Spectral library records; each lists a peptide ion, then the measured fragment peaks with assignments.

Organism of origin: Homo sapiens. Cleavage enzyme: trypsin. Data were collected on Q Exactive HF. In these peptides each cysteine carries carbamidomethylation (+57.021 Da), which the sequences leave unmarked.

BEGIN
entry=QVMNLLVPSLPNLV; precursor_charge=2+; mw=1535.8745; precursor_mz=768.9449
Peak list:
120.08 : 9.6;
136.08 : 10.2;
159.09 : 7.7;
167.08 : 17.5 "int PS-18";
185.09 : 6.2 "int PS";
200.14 : 10.8 "a(2)";
212.10 : 100.0 "int PN";
228.13 : 29.8 "b(2)";
246.09 : 9.9 "int MN";
280.17 : 22.0 "int PSL-18";
298.18 : 8.4 "int PSL";
325.19 : 69.2 "int LPN";
341.22 : 6.4 "int NLL";
345.16 : 6.8 "int VMN";
359.17 : 32.1 "b(3)";
379.23 : 5.5;
404.15 : 6.0;
425.24 : 20.1 "y(4)-17";
427.24 : 10.8;
440.28 : 6.8 "int NLLV";
442.27 : 82.4 "y(4)";
456.19 : 7.7 "b(4)-17";
472.26 : 6.3 "int MNLL";
555.35 : 6.6 "y(5)";
569.27 : 39.5 "b(5)-17";
586.30 : 6.2 "b(5)";
594.36 : 8.1;
598.95 : 6.9;
604.34 : 7.8;
622.36 : 23.2 "int PSLPNL";
654.37 : 6.2;
681.37 : 6.4 "b(6)-18";
682.36 : 11.1 "b(6)-17";
699.39 : 9.9 "b(6)";
739.43 : 36.6 "y(7)";
798.46 : 8.1 "b(7)";
1052.47 : 17.6;
1238.53 : 8.0
END
How sure: 0.99

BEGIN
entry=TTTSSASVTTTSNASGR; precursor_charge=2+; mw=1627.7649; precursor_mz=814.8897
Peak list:
130.09 : 5.8;
138.06 : 1.9;
157.10 : 2.3;
171.08 : 6.1 "int TS-18";
175.11 : 10.9 "a(2)";
185.09 : 20.2 "b(2)-18";
189.09 : 2.0 "int TS";
196.90 : 2.7;
203.10 : 16.6 "b(2)";
228.10 : 3.2;
232.14 : 2.9 "y(2)";
240.10 : 2.0;
240.13 : 2.7;
256.09 : 1.8;
258.11 : 7.3;
268.13 : 5.9;
272.12 : 2.5;
286.14 : 17.4 "b(3)-18";
319.17 : 2.2 "y(3)";
323.14 : 1.8;
327.17 : 1.8;
329.15 : 6.0;
355.16 : 3.3;
373.17 : 5.9 "b(4)-18";
390.21 : 5.0 "y(4)";
398.17 : 1.6;
408.19 : 3.0;
412.18 : 4.6;
424.19 : 4.1;
430.19 : 1.7;
442.19 : 6.8;
454.23 : 1.7;
460.21 : 2.8 "b(5)-18";
477.21 : 1.7;
495.22 : 9.7;
497.24 : 1.7;
499.21 : 2.1;
504.25 : 8.8 "y(5)";
513.23 : 13.3;
515.25 : 1.9;
531.24 : 3.1 "b(6)-18";
582.25 : 5.5;
591.29 : 12.8 "y(6)";
600.26 : 5.3;
618.28 : 2.4 "b(7)-18";
692.33 : 18.2 "y(7)";
699.33 : 2.3;
751.40 : 14.7;
793.38 : 34.4 "y(8)";
806.82 : 1.9;
850.40 : 2.8;
858.41 : 2.0;
876.42 : 5.3 "y(9)-18";
894.43 : 100.0 "y(9)";
894.53 : 3.1;
993.50 : 37.8 "y(10)";
1062.52 : 6.5 "y(11)-18";
1080.53 : 75.4 "y(11)";
1151.57 : 29.9 "y(12)";
1221.60 : 2.0;
1238.60 : 21.5 "y(13)";
1289.61 : 2.1;
1325.63 : 17.4 "y(14)";
1426.68 : 8.2 "y(15)"
END
How sure: 0.99